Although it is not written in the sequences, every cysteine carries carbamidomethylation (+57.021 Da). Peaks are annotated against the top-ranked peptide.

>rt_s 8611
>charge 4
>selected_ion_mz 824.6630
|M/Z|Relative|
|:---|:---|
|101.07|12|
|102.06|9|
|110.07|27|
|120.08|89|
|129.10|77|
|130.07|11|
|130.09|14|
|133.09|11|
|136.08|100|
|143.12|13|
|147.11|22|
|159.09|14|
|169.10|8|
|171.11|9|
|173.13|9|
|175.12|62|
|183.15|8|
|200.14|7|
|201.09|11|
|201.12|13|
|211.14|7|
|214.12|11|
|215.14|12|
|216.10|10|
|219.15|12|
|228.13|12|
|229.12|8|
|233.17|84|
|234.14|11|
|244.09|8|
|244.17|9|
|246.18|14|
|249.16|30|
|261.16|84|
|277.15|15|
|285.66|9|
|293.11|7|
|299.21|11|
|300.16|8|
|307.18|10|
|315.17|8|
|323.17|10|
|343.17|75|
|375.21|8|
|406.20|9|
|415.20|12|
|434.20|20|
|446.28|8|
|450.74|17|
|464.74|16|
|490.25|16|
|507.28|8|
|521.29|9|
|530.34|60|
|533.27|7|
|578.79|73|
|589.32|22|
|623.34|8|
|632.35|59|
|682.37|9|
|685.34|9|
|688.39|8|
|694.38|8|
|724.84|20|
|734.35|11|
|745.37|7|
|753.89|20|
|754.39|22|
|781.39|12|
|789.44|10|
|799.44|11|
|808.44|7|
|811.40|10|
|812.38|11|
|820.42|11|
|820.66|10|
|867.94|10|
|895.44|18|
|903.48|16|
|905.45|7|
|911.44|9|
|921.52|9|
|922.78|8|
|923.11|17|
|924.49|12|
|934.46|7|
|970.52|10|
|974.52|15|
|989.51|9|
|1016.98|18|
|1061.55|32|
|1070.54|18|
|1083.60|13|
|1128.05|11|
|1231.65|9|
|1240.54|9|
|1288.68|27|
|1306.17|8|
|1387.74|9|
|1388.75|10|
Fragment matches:
175.12	y1
530.34	y5
808.44	y7
921.52	y8
632.35	y11++
753.89	y13++
811.40	y14++
867.94	y15++
924.49	y16++
1070.54	y18++
1128.05	y19++
285.66	b5++
685.34	b6
343.17	b6++
229.12	b6+++
415.20	b8++
464.74	b9++
578.79	b11++
724.84	b13++
781.39	b14++
895.44	b16++
1016.98	b18++
922.78	b24+++
623.34	y11-H2O++
745.37	y13-NH3++
911.44	b9-NH3
820.42	precursor-NH3++++
201.09	int AE
216.10	int DQ-CO
228.13	int AGV
244.09	int DQ
249.16	int LY-CO
277.15	int LY
293.11	int YE
406.20	int YEL
101.07	immonium Q
102.06	immonium E
136.08	immonium Y
754.39	y13++ isotope
820.66	precursor-NH3++++ isotope
923.11	b24+++ isotope
Sequence: GRRAEDGSVIDYELIDQDARDLYDAGVKR - confident
Modifications: none; Calculated mass: 3294.6229 Da; Protein: Annexin A2 (ANXA2, P07355); Protein positions: 177-205; Species: Homo sapiens; Order taken from the database: G1-E5, G7-S8, Y12-E13, Q17-D18, A19-D21, Y23-D24, A25-K28

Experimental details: The sample was taken from Homo sapiens. Sample details: material: peripheral blood mononuclear cells; treatment: untreated control; extract: nuclear proteins; method: Q Exactive LC-MS/MS. The protease here was trypsin. Ions fragmented via HCD.